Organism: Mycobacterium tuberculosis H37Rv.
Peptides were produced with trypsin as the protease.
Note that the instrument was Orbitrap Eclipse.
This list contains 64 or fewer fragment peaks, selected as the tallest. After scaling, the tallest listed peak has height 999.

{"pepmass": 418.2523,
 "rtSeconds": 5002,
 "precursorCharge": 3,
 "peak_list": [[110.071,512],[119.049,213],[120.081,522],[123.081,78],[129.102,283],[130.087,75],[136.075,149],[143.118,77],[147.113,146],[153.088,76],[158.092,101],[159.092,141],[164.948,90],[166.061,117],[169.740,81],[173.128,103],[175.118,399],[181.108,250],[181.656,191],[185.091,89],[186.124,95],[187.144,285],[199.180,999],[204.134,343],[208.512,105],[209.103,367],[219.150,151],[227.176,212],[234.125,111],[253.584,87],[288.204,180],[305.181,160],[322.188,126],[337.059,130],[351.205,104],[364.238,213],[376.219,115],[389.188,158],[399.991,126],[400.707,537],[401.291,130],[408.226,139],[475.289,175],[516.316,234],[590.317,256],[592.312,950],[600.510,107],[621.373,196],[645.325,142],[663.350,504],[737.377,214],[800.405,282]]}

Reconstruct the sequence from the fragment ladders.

With a charge of 3+, the precursor at m/z 418.2523 amounts to 1251.735 Da as a neutral molecule.

The y-ion series, read from the C-terminus, with a start of 19.018 (water plus a proton):
y1 147.113: +128.095 = K
y2 204.134: +57.021 = G
y3 351.205: +147.071 = F
y4 408.226: +57.021 = G
y6 592.312: +184.086 = a gap that may be P + S (this step gives no order)
y7 663.350: +71.038 = A
y8 800.405: +137.055 = H
From the end of the y ladder to the whole peptide (MH+): 452.34 = a gap that this step does not resolve

Result: (452.34 Da)HA(184.086 Da)GFGK, incomplete where a mass is shown.

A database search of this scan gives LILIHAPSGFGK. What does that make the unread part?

LILI weighs 452.336, for the gap of 452.34.
PS weighs 184.085, for the gap of 184.086.
Its calculated mass is 1251.734 Da, and the precursor gives 1251.735.

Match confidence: confident, 99%
Assignments: 147.113 (y1+), 204.134 (y2+), 351.205 (y3+), 408.226 (y4+), 592.312 (y6+), 663.350 (y7+), 800.405 (y8+), 400.707 (y8++), 227.176 (b2+), 129.102 (y1-H2O+), 130.087 (y1-NH3+), 186.124 (y2-H2O+), 199.180 (a2+), 181.108 (internal-HA-CO), 185.091 (internal-PS), 209.103 (internal-HA), 322.188 (internal-IHA), 364.238 (internal-LIH), 110.071 (immonium H), 120.081 (immonium F)